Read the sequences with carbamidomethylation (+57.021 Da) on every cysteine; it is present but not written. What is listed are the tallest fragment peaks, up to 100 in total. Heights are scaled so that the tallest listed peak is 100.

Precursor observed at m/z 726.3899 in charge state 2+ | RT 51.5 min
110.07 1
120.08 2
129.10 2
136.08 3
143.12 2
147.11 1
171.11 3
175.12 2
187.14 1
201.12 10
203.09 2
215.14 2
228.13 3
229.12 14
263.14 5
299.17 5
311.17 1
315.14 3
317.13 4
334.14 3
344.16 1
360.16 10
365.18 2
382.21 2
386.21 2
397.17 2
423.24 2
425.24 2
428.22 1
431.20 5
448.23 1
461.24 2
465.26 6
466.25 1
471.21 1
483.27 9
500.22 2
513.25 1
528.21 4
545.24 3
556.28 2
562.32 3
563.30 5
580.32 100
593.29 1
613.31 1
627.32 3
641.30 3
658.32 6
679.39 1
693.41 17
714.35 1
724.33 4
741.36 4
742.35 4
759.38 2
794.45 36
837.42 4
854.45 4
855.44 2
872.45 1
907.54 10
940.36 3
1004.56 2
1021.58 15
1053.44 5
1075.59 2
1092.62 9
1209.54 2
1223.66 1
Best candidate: DLMANLTLPPGGRP (0.99)
Chemical formula: C63H106N18O19S
Calculated monoisotopic mass: 1450.7602 Da
Mass error: +3.5 ppm
Explained intensity: 79%
Species: Homo sapiens
Observed mass: 1450.765 Da
Explained peaks:
y4 386.21
y5 483.27
y6 580.32
y7 693.41
y8 794.45
y9 907.54
y10 1021.58
y11 1092.62
y12 1223.66
b2 229.12
b3 360.16
b4 431.20
b5 545.24
b6 658.32
b7 759.38
b8 872.45
y6-NH3 563.30
y10-NH3 1004.56
y11-NH3 1075.59
b5-NH3 528.21
b6-NH3 641.30
b7-H2O 741.36
b7-NH3 742.35
b8-H2O 854.45
b8-NH3 855.44
a2 201.12
int(LT-CO) 187.14
int(MA) 203.09
int(LT) 215.14
int(NL) 228.13
int(ANL) 299.17
int(MAN) 317.13
int(PPGGR) 465.26

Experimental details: Sampled organism(s): Homo sapiens. Fragmentation used: HCD.